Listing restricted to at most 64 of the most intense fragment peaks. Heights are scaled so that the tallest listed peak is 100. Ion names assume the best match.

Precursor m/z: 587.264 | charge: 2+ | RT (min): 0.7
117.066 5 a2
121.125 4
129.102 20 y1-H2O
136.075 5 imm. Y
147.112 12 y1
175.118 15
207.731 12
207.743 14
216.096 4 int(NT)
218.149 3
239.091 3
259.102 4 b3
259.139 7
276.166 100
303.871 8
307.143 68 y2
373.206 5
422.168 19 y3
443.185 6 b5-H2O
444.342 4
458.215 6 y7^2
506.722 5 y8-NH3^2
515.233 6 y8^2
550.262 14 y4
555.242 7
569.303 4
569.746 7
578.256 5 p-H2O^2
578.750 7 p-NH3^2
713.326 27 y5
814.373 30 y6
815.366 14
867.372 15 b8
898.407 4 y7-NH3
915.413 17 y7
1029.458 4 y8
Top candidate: GSNTTYKDC(cam)K - 0.99
Modified residues: carbamidomethylation on C9
Calculated monoisotopic mass: 1172.5132 Da
Explained intensity: 58%
Protein: Mth938 domain-containing protein (AAMDC, Q9H7C9)
Species: Homo sapiens
Observed mass: 1172.513 Da

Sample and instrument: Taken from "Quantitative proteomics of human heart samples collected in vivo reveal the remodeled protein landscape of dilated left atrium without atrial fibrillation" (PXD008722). Species sampled: Homo sapiens. Experimental condition: material: right atrium biopsy; clinical group: mitral valve regurgitation; fraction: 2. Protease: trypsin. How were the spectra acquired? On Q Exactive, using HCD.